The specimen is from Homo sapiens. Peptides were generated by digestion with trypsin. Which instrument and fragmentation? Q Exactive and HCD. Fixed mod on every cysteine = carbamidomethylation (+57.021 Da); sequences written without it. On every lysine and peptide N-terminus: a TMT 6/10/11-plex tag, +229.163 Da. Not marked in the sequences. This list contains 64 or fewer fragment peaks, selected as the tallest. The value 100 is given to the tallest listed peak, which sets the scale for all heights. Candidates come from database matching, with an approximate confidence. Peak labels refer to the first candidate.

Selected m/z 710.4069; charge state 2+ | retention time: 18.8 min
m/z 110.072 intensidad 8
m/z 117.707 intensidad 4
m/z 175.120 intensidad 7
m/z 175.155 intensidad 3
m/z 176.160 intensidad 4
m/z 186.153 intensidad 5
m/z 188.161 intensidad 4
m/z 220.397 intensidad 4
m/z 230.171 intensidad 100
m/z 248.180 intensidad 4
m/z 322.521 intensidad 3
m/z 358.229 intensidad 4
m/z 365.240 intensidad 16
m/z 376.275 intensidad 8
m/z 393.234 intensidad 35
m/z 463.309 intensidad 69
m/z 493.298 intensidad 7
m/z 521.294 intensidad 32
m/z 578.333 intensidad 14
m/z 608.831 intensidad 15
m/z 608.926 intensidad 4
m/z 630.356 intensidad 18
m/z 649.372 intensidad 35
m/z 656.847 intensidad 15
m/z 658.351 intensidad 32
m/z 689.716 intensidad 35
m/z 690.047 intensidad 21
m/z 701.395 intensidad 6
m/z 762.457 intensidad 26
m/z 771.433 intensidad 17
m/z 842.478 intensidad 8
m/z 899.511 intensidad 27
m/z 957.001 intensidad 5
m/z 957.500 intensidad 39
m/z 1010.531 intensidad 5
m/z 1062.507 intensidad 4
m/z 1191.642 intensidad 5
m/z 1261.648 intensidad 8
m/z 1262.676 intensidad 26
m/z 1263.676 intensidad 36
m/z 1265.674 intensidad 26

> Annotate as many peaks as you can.
y1	376.275
y2	463.309
y3	578.333
y4	649.372
y5	762.457
y6	899.511
b1	393.234
b2	521.294
b3	658.351
b4	771.433
b5	842.478
b6	957.500
a1	365.240
a2	493.298
a3	630.356
parent-H2O++	701.395
imm(H)	110.072
whole tag	230.171

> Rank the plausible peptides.
  YQHLADSK - 0.99

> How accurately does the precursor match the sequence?
The computed m/z is 710.4035; the error is therefore +4.8 ppm.

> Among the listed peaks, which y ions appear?
y1, y2, y3, y4, y5 and y6.